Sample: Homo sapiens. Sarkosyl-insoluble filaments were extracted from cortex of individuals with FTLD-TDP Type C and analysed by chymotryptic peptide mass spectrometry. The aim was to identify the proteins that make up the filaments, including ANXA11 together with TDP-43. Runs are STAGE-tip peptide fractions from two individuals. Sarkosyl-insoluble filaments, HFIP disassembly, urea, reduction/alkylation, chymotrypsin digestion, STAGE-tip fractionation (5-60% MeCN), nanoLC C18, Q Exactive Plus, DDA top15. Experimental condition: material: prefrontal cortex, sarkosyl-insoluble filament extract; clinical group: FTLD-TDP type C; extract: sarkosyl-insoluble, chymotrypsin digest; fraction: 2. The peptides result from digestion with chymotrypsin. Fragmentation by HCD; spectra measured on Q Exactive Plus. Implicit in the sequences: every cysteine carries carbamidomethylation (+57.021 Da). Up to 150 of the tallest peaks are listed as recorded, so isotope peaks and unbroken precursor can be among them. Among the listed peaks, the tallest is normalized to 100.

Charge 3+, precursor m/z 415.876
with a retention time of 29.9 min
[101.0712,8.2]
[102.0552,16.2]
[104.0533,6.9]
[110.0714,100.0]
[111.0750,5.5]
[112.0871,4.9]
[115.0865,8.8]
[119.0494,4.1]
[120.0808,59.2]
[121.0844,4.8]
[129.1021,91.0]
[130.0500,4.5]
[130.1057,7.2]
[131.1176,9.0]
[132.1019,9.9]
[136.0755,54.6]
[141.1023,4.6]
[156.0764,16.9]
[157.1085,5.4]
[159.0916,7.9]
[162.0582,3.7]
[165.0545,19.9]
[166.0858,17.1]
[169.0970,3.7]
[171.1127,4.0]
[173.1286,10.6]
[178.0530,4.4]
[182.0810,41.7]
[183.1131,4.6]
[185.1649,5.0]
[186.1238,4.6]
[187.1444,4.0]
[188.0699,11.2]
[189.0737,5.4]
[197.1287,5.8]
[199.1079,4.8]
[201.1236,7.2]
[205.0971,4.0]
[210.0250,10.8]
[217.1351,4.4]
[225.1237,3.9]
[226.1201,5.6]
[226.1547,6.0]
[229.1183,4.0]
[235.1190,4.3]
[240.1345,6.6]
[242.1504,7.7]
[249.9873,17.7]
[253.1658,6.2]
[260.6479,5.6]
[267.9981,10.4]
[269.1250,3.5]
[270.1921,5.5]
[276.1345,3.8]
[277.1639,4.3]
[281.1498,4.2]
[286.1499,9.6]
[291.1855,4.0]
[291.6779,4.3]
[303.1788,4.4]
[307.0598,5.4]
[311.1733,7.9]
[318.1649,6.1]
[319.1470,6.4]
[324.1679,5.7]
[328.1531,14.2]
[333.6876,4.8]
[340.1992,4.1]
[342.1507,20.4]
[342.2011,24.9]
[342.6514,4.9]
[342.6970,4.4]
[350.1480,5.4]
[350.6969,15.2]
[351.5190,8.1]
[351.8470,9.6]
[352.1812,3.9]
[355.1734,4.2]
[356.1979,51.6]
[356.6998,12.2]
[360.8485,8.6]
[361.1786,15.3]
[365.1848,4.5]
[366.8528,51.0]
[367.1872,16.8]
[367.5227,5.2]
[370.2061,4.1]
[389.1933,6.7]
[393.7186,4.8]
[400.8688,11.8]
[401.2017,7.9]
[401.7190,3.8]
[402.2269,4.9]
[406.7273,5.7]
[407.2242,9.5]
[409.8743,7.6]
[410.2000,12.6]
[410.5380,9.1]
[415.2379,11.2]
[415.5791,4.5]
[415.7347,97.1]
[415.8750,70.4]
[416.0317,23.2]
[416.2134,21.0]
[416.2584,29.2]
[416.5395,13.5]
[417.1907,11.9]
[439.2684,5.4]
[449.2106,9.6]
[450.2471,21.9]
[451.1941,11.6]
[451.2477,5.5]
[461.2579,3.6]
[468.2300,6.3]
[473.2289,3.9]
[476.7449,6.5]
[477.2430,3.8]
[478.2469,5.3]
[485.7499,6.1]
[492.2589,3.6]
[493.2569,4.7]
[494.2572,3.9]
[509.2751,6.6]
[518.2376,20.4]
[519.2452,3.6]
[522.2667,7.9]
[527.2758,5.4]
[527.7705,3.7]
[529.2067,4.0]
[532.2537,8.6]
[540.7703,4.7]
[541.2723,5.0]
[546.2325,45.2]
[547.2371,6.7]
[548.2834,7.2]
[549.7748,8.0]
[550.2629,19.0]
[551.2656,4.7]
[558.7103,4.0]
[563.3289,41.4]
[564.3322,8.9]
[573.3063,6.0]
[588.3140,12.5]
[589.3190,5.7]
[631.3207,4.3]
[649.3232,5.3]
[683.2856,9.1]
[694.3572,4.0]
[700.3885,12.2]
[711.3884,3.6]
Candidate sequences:
1. REMEHLRQF (very high, 99%)
Modified residues: none
Matched intensity: 35%
Backbone bonds with an ion: 6 of 8
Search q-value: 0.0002
Protein: LETM1 domain-containing protein 1 (LETMD1, Q6P1Q0)
Order not shown by the fragments: R1-E2, M3-E4
Peak identities:
y1 166.0858
y3 450.2471
y4 563.3289
y5 700.3885
y5(2+) 350.6969
b2 286.1499
b4 546.2325
b5 683.2856
b5(2+) 342.1507
b7(2+) 476.7449
b8(2+) 540.7703
y2-18 276.1345
b2-17 269.1250
b4-17 529.2067
b7-17(2+) 468.2300
b8-17(2+) 532.2537
a3 389.1933
a4 518.2376
p-18(3+) 409.8743
p-17(3+) 410.2000
p(3+) 415.8750
immonium Q 101.0712
immonium E 102.0552
immonium M 104.0533
immonium H 110.0714
immonium R-17 112.0871
immonium F 120.0808
immonium H+i 111.0750
immonium F+i 121.0844
b5(2+)+i 342.6514
p-17(3+)+i 410.5380
p(3+)+i 416.2134
y3+i 451.2477
b7(2+)+i 477.2430
a4+i 519.2452
b8(2+)+i 541.2723
b4+i 547.2371
y4+i 564.3322